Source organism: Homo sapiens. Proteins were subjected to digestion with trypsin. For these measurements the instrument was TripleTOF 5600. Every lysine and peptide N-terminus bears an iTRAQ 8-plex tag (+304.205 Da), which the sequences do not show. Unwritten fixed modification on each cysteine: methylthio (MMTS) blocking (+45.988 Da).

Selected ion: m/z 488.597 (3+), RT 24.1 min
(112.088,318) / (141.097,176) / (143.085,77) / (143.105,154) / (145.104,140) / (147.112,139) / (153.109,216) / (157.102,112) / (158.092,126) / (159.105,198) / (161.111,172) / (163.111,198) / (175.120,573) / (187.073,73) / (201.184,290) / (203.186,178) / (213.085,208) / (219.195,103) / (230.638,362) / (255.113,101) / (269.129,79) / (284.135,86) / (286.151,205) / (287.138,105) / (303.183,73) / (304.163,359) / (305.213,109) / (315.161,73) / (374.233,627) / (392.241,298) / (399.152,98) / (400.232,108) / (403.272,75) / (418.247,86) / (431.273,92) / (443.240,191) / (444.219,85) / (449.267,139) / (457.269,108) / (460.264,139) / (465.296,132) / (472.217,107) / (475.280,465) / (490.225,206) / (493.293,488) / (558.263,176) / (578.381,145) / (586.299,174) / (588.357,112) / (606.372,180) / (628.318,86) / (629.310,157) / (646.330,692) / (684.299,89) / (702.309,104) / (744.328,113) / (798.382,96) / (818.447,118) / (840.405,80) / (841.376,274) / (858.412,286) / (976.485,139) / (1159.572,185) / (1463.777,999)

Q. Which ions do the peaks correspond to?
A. 175.12 is y1 +R | 304.16 is y2 +E | 460.26 is y3 +R | 230.64 is y3++ | 646.33 is y5 +AD | 858.41 is y7 +PD | 392.24 is b1 +S | 493.29 is b2 +T | 606.37 is b3 +L | 818.45 is b5 +PD | 158.09 is y1-NH3 | 286.15 is y2-H2O | 287.14 is y2-NH3 | 443.24 is y3-NH3 | 558.26 is y4-NH3 | 628.32 is y5-H2O | 629.31 is y5-NH3 | 744.33 is y6-NH3 | 840.41 is y7-H2O | 841.38 is y7-NH3 | 475.28 is b2-H2O | 588.36 is b3-H2O | 465.30 is a2 | 578.38 is a3 | 1463.78 is precursor | 187.07 is int. DA | 213.09 is int. PD | 399.15 is int. PDAD | 472.22 is int. ADRE | 684.30 is int. PDADRE | 112.09 is R-NH3 immonium | 305.21 is cleaved tag

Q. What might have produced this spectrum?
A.
1. STLPDADRER [0.99]

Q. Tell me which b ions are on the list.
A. b1, b2, b3 and b5.

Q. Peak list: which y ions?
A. y1, y2, y3, y5 and y7.

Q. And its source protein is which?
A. Alpha-actinin-4 (ACTN4, O43707), residues 575 to 584.